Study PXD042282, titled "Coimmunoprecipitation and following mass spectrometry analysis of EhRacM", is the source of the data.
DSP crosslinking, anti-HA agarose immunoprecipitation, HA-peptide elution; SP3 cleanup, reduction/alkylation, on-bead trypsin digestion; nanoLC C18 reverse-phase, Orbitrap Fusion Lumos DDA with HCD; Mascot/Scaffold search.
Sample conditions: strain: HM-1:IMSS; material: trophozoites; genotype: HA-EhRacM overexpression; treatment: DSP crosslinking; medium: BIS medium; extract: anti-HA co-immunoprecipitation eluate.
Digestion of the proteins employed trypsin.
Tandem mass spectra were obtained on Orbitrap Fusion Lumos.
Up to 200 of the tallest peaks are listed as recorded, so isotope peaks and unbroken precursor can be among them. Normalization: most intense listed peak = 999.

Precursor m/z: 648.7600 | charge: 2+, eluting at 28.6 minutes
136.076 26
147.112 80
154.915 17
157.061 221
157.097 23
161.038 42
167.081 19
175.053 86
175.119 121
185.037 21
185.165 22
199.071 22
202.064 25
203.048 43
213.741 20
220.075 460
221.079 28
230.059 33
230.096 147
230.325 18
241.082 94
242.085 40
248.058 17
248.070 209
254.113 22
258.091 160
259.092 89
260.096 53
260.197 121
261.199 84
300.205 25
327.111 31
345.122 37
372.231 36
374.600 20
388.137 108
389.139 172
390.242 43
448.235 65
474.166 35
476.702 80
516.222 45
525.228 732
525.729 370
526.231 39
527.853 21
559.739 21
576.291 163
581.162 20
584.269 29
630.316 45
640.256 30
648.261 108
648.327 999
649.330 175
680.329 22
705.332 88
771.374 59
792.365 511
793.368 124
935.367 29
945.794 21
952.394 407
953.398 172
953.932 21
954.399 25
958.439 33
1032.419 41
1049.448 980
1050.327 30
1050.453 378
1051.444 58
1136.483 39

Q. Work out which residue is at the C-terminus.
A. R (arginine).

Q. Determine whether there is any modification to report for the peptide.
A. Yes, the following: carbamidomethylation on C1, carbamidomethylation on C4 and carbamidomethylation on C8.

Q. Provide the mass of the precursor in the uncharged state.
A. (m/z − 1.00728) × 2 = 1295.505 Da.

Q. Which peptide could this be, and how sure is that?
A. C(cam)SPC(cam)SEQC(cam)LR
ID confidence: 99%

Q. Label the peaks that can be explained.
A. 1049.448 y8+, 525.228 y8++, 792.365 y6+, 220.075 a2+, 952.394 y7+, 1050.453 y8+ isotope, 525.729 y8++ isotope, 248.070 b2+, 953.398 y7+ isotope, 576.291 y4+, 258.091 internal PC(cam), 230.096 internal PC(cam)-CO, 793.368 y6+ isotope, 175.119 y1+, 705.332 y5+, 476.702 y7++, 448.235 y3+, 516.222 y8-H2O++, 1032.419 y8-NH3+, 1136.483 y9+, 526.231 y8++ 2nd isotope, 345.122 b3+, 474.166 internal PC(cam)SE, 230.059 b2-H2O+, 327.111 b3-H2O+, 935.367 y7-NH3+, 221.079 a2+ isotope, 954.399 y7+ 2nd isotope, 559.739 y9-H2O++

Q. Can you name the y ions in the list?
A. y1, y3, y4, y5, y6, y7, y8 and y9.